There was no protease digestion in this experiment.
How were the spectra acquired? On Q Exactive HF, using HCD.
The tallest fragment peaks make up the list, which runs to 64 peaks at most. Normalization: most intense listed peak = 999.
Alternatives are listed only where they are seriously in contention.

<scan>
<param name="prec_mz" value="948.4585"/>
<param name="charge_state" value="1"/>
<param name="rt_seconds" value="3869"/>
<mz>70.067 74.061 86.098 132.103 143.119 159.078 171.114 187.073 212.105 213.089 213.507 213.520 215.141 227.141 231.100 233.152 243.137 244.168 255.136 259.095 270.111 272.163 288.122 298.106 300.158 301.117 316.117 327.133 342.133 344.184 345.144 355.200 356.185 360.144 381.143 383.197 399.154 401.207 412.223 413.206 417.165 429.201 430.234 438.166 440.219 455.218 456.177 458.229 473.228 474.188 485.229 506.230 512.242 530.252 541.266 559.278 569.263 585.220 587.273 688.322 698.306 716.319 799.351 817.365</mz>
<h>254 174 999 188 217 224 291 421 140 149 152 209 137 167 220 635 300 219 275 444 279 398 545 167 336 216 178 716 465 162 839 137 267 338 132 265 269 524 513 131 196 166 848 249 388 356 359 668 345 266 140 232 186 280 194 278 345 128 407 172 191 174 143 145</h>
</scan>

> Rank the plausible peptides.
GETGIEETI, probability 0.90

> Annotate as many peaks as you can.
immonium L/I (86.098); a5 (430.234); b4 (345.144); b4-H2O (327.133); b5 (458.229); y2 (233.152); b3 (288.122); ETGI internal (401.207); EET-H2O internal (342.133); b2 (187.073); b6 (587.273); TGI internal (272.163); b5-H2O (440.219); y4-H2O (473.228); b6-H2O (569.263); EET internal (360.144); GIE internal (300.158); a6 (559.278); a2 (159.078); b7-H2O (698.306); y1 (132.103); immonium T (74.061); b7 (716.319); a7 (688.322); GIEE internal (429.201); y3-H2O (344.184); b8 (817.365); b8-H2O (799.351); y2-H2O (215.141)

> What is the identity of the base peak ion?
m/z 86.098 = immonium L/I; the immonium ion of leucine or isoleucine.

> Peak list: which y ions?
y1 and y2.